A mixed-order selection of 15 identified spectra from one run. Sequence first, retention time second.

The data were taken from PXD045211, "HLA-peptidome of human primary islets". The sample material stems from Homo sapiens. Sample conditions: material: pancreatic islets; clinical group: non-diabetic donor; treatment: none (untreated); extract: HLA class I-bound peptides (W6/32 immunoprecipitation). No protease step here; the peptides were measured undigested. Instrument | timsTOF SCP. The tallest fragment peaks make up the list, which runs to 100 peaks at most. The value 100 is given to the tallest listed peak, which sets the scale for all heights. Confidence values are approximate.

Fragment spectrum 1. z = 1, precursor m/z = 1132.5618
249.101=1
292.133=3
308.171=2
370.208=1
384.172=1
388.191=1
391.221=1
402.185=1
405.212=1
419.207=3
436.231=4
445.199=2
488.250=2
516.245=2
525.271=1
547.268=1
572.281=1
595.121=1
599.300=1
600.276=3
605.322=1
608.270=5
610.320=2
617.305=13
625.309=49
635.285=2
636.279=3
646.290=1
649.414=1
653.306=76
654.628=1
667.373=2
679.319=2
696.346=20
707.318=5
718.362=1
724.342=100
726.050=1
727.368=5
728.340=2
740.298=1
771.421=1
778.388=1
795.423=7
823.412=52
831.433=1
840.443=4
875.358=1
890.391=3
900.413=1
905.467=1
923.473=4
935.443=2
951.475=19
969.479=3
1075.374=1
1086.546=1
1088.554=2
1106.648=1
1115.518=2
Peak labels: 292.13 y2-H2O, 308.17 int HAV, 388.19 b3, 405.21 int LYQ, 436.23 int QHAV, 488.25 a4, 516.25 b4, 600.28 y5-NH3, 617.31 y5, 625.31 a5, 636.28 b5-NH3, 653.31 b5, 696.35 a6, 707.32 b6-NH3, 724.34 b6, 728.34 y6-NH3, 795.42 a7, 823.41 b7, 923.47 a8, 951.48 b8, 1115.52 p-NH3
Suggested sequence: [Gln->pyro-Glu]-QLYQHAVQY
Confidence: 0.99
RT: 43.2 min

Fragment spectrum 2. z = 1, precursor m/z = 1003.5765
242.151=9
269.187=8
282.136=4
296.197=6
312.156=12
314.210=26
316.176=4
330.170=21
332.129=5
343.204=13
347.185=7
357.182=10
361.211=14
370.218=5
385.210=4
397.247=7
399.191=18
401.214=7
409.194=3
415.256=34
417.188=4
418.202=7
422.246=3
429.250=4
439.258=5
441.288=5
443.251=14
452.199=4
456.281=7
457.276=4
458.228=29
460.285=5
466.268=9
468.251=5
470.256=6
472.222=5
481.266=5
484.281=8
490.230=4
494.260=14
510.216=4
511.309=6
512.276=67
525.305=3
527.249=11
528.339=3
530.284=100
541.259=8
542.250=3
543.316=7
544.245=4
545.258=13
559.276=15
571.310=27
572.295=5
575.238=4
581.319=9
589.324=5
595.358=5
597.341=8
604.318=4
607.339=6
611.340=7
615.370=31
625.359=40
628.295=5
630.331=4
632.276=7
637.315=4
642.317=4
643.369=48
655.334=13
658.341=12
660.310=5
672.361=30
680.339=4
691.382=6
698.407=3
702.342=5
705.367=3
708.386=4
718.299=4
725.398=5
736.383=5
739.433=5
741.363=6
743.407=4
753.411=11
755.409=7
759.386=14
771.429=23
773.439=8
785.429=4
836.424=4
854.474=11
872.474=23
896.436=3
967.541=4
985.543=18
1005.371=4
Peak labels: 242.15 int LQ, 312.16 int ITD-H2O, 314.21 b3, 330.17 int ITD, 343.20 y3-H2O, 357.18 int DLQ, 361.21 y3, 397.25 b4-H2O, 415.26 b4, 443.25 int LITD, 456.28 y4-H2O, 457.28 y4-NH3, 458.23 int TDLQ, 512.28 b5-H2O, 530.28 b5, 571.31 y5-H2O, 572.30 y5-NH3, 589.32 y5, 615.37 a6, 625.36 b6-H2O, 643.37 b6, 672.36 y6-H2O, 753.41 b7-H2O, 771.43 b7, 854.47 b8-H2O, 872.47 b8
Suggested sequence: SLITDLQTI
Confidence: 0.99
RT: 64.5 min

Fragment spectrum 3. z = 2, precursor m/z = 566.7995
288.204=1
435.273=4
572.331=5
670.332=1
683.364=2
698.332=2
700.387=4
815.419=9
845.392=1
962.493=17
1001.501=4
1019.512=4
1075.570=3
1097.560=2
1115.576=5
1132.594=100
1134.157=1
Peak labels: 288.20 y2, 435.27 y3, 572.33 y4, 670.33 a6, 683.36 y5-NH3, 698.33 b6, 700.39 y5, 815.42 y6, 845.39 b7, 962.49 y7, 1001.50 b8, 1075.57 y8, 1132.59 p
Suggested sequence: GLFDQHFRL
Confidence: 0.99
RT: 50.5 min

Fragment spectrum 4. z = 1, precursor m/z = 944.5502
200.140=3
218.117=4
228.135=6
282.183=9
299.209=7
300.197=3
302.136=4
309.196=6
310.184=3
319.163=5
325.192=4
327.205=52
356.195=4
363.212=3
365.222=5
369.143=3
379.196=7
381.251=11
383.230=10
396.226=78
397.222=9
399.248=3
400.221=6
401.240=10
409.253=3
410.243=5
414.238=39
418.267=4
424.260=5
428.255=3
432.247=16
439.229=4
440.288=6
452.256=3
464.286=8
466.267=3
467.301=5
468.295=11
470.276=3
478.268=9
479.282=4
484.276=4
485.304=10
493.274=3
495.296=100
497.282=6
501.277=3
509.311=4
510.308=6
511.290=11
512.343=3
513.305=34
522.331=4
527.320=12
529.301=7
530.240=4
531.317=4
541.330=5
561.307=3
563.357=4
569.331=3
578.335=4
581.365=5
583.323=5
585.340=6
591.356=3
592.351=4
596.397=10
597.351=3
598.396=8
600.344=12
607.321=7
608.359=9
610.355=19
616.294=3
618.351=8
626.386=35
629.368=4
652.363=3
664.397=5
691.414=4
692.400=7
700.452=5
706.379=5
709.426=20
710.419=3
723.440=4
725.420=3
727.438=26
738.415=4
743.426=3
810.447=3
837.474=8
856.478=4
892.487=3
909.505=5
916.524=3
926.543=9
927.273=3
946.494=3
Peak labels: 200.14 a2, 218.12 y2, 228.14 b2, 282.18 int LVS-H2O, 299.21 a3, 300.20 int LVS, 319.16 y3, 327.21 b3, 396.23 b4-H2O, 401.24 int SVLT, 414.24 b4, 432.25 y4, 485.30 a5, 495.30 b5-H2O, 513.31 b5, 531.32 y5, 598.40 a6, 600.34 y6-H2O, 618.35 y6, 626.39 b6, 709.43 b7-H2O, 710.42 b7-NH3, 727.44 b7, 926.54 p-H2O
Suggested sequence: NLVSVLTQA
Confidence: 0.99
RT: 57.0 min

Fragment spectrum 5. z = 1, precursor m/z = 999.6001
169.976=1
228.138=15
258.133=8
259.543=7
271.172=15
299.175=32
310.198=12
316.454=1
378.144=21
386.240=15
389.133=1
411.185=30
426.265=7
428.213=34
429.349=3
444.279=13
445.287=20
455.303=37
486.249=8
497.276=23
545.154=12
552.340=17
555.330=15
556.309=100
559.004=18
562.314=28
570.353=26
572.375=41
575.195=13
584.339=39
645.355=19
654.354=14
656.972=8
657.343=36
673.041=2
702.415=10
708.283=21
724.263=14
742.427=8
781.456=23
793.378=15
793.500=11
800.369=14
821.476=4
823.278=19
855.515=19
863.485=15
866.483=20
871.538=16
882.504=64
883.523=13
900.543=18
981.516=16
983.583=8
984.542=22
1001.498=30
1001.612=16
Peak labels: 228.14 b2, 271.17 a3, 299.18 b3, 411.19 b4-NH3, 426.27 y4-H2O, 428.21 b4, 444.28 y4, 455.30 int KPKT, 556.31 b5, 572.38 y5, 781.46 b7, 882.50 b8
Suggested sequence: NLAEKPKTV
Confidence: 0.99
RT: 11.0 min

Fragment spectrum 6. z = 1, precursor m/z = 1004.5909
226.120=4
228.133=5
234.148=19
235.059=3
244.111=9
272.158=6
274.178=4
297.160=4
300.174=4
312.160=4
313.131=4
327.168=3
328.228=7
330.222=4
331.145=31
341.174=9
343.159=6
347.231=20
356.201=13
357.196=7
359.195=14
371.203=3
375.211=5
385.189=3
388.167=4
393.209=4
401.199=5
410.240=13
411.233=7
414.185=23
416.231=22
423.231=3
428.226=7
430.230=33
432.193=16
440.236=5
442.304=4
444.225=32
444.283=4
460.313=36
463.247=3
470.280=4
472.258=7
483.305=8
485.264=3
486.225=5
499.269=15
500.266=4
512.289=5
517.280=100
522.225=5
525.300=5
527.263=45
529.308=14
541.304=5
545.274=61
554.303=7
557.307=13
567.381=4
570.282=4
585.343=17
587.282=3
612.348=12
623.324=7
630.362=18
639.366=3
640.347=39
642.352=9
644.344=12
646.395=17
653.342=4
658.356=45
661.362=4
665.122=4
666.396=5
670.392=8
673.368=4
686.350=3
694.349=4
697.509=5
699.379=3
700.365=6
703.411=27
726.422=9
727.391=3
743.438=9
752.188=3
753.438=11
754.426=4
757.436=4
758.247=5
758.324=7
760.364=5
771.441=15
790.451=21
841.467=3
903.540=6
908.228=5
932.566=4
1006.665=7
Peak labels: 234.15 y2, 274.18 a3, 313.13 int SGW-H2O, 331.15 int SGW, 347.23 y3, 357.20 int GWI, 359.20 b4, 442.30 y4-H2O, 444.23 int LSGW, 460.31 y4, 470.28 int GWIL, 517.28 a5, 527.26 b5-H2O, 545.27 b5, 630.36 a6, 640.35 b6-H2O, 646.40 y5, 658.36 b6, 703.41 y6, 743.44 a7, 753.44 b7-H2O, 771.44 b7, 790.45 y7, 903.54 y8
Suggested sequence: TLSGWILSK
Confidence: 0.99
RT: 46.8 min

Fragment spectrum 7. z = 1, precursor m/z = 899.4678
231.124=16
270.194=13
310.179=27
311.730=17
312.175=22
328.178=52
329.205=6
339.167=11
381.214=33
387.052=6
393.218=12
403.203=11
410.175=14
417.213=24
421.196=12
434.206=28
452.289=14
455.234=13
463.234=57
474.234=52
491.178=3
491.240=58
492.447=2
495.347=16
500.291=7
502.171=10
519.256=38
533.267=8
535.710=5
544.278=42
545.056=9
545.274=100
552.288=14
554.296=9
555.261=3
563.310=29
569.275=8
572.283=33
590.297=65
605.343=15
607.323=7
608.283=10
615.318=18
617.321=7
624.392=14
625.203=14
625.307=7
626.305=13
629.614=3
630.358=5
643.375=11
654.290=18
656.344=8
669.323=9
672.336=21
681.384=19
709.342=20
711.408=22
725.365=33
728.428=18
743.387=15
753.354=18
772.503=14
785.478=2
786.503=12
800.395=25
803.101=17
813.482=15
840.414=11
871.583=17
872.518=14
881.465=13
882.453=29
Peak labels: 310.18 y2, 381.21 y3, 519.26 b6, 544.28 y4, 572.28 b7-H2O, 590.30 b7, 615.32 y5, 672.34 y6, 725.37 a8, 743.39 y7, 753.35 b8, 800.40 y8, 881.47 p-H2O, 882.45 p-NH3
Suggested sequence: VGAGAYAYK
Confidence: 0.99
RT: 20.7 min

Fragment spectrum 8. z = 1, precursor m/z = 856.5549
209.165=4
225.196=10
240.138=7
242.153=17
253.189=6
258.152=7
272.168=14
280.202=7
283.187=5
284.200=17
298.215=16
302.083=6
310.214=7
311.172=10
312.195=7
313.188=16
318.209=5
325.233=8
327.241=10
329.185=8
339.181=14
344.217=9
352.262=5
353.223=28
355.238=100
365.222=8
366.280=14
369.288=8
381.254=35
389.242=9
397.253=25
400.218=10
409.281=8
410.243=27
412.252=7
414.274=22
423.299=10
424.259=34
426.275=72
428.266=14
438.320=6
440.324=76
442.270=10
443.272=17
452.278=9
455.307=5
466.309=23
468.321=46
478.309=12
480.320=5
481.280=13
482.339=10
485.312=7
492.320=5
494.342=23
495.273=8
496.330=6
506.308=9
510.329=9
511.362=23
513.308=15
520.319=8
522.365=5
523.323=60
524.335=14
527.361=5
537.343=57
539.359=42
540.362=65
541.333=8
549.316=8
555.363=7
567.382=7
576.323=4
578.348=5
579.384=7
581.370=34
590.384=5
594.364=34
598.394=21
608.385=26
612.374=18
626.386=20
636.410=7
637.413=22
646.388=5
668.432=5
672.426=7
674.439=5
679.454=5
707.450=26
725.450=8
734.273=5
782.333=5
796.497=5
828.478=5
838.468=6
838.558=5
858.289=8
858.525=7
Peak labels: 242.15 int GLA, 284.20 int LLG, 298.22 b3, 318.21 y3, 327.24 a4, 329.19 int GLAS, 355.24 b4, 389.24 y4, 440.32 a5, 468.32 b5, 511.36 a6, 539.36 b6, 541.33 y6-H2O, 598.39 a7, 608.39 b7-H2O, 626.39 b7, 672.43 y7, 707.45 b8-H2O, 725.45 b8, 838.56 p-H2O
Suggested sequence: ALLGLASVI
Confidence: 0.85
Next best: AVALALSVL, probability 0.10
RT: 70.6 min

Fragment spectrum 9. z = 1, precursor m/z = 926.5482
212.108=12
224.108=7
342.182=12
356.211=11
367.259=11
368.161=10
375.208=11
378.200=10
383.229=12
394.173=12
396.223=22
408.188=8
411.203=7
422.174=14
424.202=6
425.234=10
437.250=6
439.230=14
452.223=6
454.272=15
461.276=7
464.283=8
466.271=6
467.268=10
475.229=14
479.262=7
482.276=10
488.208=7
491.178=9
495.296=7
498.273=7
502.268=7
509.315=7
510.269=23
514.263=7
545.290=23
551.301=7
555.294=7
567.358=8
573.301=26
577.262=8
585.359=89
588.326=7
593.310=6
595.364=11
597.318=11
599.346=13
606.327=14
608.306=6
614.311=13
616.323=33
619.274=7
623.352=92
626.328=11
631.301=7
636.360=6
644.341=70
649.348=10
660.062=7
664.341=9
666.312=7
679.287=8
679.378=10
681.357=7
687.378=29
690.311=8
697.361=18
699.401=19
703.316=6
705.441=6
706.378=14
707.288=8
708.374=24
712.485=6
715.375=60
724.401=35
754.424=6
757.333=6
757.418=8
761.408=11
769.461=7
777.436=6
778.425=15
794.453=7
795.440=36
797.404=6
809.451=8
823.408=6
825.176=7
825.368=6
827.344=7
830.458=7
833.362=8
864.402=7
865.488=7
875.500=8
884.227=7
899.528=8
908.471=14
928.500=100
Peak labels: 342.18 b3, 383.23 int PALT, 396.22 int NPAL, 411.20 int QNPA, 439.23 b4, 454.27 int PALTA, 482.28 a5, 510.27 b5, 567.36 y6-H2O, 585.36 y6, 595.36 a6, 606.33 b6-NH3, 623.35 b6, 699.40 y7, 706.38 b7-H2O, 724.40 b7, 777.44 b8-H2O, 795.44 b8, 809.45 y8-H2O
Suggested sequence: VQNPALTAL
Confidence: 0.99
RT: 46.4 min

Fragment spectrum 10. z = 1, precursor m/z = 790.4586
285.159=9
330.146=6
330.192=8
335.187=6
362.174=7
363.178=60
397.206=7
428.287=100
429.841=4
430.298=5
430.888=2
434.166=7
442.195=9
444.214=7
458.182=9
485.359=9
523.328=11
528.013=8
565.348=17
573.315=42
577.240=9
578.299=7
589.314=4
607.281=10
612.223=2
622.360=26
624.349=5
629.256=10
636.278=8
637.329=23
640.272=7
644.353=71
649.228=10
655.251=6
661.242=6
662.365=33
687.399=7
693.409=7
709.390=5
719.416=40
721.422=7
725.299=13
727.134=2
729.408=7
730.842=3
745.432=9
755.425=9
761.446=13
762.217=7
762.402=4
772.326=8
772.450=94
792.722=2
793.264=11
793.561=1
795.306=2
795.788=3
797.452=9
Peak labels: 335.19 a4, 363.18 b4, 428.29 y4, 565.35 y5, 573.32 b6, 644.35 b7, 719.42 y7, 772.45 p-H2O
Suggested sequence: APGHPLAK
Confidence: 0.99
RT: 9.4 min

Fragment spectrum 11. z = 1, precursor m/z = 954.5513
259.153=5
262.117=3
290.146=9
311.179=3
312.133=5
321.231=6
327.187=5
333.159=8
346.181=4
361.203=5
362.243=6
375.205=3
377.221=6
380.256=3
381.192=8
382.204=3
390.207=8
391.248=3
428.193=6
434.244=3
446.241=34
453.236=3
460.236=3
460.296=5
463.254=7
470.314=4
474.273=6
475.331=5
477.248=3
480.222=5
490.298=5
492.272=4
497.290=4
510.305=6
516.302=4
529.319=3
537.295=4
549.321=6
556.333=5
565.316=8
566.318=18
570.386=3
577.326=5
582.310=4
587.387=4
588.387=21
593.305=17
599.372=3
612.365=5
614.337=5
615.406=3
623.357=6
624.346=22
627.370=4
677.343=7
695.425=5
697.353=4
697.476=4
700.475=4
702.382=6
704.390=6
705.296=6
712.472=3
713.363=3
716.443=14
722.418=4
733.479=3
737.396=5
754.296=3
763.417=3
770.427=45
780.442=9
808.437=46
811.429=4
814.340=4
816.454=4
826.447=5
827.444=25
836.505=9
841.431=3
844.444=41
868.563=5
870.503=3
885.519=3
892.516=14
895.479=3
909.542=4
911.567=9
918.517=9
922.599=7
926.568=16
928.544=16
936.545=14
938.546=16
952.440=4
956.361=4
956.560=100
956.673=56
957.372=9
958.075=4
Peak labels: 262.12 int FGG, 362.24 y3, 375.21 int IFGG, 446.24 b5, 492.27 y4-NH3, 549.32 y5-NH3, 565.32 a6, 566.32 y5, 593.31 b6, 623.36 y6, 704.39 b7-NH3, 770.43 y7, 780.44 a8, 808.44 b8, 936.55 p-H2O
Suggested sequence: AIFGGFKSK
Confidence: 0.99
RT: 24.9 min

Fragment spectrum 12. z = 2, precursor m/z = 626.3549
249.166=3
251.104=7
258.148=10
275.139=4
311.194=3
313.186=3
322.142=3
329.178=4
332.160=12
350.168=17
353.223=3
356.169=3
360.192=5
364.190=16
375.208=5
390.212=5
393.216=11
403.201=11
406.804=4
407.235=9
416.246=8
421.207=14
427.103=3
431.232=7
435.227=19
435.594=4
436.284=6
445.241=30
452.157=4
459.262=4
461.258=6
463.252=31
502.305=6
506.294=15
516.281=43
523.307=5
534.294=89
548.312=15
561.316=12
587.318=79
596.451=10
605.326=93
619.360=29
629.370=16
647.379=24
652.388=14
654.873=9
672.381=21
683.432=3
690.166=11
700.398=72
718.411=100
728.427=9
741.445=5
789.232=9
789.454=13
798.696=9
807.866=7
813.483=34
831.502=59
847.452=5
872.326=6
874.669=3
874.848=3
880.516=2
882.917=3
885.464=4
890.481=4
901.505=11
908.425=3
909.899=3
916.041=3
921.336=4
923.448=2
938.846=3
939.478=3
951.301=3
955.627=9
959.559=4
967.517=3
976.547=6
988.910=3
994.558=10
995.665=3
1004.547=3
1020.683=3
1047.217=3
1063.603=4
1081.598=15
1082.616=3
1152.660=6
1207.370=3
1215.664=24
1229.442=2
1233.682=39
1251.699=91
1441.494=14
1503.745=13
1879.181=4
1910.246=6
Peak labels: 251.10 y2, 258.15 int ASV, 322.14 b3, 364.19 y3, 393.22 a4, 403.20 b4-H2O, 421.21 b4, 506.29 a5, 516.28 b5-H2O, 534.29 b5, 587.32 b6-H2O, 605.33 b6, 629.37 y6-H2O, 647.38 y6, 700.40 b7-H2O, 718.41 b7, 813.48 b8-H2O, 831.50 b8, 1251.70 p
Suggested sequence: YASVIALLGITM
Confidence: 0.99
RT: 61.3 min

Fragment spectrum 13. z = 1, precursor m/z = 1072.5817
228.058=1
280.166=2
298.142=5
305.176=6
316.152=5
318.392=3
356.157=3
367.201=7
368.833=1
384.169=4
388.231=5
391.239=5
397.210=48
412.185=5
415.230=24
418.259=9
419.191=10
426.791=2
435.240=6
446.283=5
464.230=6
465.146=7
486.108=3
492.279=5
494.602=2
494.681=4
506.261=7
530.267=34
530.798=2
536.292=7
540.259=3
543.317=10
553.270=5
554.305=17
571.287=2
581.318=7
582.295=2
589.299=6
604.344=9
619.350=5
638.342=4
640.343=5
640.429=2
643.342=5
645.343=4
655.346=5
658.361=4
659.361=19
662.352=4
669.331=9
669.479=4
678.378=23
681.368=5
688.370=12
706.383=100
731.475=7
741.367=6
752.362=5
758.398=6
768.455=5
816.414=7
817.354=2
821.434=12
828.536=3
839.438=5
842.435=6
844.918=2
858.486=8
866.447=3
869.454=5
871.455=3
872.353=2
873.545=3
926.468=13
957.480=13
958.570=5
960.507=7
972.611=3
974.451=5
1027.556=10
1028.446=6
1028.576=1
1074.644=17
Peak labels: 316.15 b3, 367.20 y3, 391.24 int VKY, 397.21 b4-H2O, 415.23 b4, 492.28 int TVKY, 530.27 y4, 543.32 b5, 554.31 int VKYY, 658.36 y5, 678.38 a6, 688.37 b6-H2O, 706.38 b6, 858.49 y7, 869.45 b7, 926.47 b8
Suggested sequence: DVTVKYYGK
Confidence: 0.99
RT: 20.3 min

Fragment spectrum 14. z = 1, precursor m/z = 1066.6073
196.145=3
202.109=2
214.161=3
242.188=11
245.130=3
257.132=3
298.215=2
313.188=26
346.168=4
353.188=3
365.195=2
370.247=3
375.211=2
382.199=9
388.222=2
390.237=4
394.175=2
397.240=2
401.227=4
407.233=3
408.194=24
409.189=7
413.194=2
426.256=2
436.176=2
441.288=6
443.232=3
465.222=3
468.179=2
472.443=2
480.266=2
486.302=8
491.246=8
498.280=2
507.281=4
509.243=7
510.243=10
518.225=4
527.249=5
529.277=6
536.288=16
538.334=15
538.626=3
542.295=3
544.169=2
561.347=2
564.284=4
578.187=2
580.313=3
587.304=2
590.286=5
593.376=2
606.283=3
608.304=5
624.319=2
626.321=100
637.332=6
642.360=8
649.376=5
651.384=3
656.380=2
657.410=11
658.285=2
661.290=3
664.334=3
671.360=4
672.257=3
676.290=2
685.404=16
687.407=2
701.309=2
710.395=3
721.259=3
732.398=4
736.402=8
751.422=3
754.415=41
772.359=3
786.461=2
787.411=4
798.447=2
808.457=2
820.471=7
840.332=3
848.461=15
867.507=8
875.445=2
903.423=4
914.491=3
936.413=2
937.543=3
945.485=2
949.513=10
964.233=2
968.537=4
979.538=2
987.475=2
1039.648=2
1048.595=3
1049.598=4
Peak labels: 242.19 int IK, 245.13 int PF, 313.19 b3, 370.25 int QIK, 382.20 y3, 408.19 int PFY, 441.29 b4, 486.30 int IKPF, 509.24 int PFYT, 529.28 y4, 536.29 int KPFY, 538.33 b5, 608.30 y5-H2O, 626.32 y5, 657.41 a6, 685.40 b6, 736.40 y6-H2O, 754.42 y6, 820.47 a7, 848.46 b7, 867.51 y7, 949.51 b8, 1048.60 p-H2O, 1049.60 p-NH3
Suggested sequence: AQIKPFYTV
Confidence: 0.99
RT: 40.9 min

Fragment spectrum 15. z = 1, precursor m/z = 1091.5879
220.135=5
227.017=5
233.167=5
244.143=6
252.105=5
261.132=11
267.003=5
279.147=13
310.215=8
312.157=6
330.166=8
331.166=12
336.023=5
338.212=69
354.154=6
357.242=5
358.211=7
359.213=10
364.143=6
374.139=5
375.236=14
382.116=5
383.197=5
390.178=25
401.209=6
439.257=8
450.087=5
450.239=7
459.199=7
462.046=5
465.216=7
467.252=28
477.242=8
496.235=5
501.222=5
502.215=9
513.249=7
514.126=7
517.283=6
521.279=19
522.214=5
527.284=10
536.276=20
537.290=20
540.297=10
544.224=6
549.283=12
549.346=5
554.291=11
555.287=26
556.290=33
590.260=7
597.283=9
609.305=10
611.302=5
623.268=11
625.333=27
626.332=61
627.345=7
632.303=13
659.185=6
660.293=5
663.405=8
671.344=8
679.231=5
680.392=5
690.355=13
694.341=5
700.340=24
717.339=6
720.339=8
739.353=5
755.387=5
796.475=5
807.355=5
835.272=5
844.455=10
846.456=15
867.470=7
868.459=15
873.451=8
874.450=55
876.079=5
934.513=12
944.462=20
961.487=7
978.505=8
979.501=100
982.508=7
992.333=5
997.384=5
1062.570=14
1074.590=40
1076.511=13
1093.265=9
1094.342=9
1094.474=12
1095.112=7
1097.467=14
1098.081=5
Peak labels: 310.22 a3, 312.16 int LES-H2O, 330.17 int LES, 338.21 b3, 375.24 y3, 439.26 a4, 450.24 b4-NH3, 467.25 b4, 521.28 y4-NH3, 536.28 b5-H2O, 554.29 b5, 625.33 y5, 700.34 b6-NH3, 717.34 b6, 867.47 y7, 873.45 b7
Suggested sequence: [Gln->pyro-Glu]-QLLESYRSL
Confidence: 0.99
RT: 58.1 min